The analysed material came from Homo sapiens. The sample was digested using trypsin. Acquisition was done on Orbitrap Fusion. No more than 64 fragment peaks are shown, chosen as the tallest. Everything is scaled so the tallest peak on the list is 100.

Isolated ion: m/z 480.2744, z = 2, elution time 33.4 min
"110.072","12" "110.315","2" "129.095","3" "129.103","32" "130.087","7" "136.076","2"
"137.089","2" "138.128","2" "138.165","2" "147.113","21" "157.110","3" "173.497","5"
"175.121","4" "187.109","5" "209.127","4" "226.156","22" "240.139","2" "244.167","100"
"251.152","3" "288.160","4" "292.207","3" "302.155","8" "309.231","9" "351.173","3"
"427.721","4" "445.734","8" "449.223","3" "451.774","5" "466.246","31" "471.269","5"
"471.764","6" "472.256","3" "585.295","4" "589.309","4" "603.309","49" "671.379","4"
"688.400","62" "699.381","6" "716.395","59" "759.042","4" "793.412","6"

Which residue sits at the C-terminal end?
K, that is, lysine.

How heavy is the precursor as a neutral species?
(m/z − 1.00728) × 2 = 958.534 Da.

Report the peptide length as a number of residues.
The peptide is 8 residues long.

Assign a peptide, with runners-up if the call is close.
RPPDHIPK (confidence 0.98)

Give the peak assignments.
ion	m/z
immonium H	110.072
y1-H2O	129.103
y1-NH3	130.087
y1	147.113
y2-H2O	226.156
y2	244.167
HI internal	251.152
b5++	302.155
b4-NH3	449.223
b4	466.246
prec-H2O++	471.269
prec-NH3++	471.764
b5-H2O	585.295
b5	603.309
a6	688.400
b6	716.395

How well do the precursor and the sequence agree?
Calculation gives m/z 480.2747, hence an error of -0.6 ppm.

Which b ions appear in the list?
b4, b5 and b6.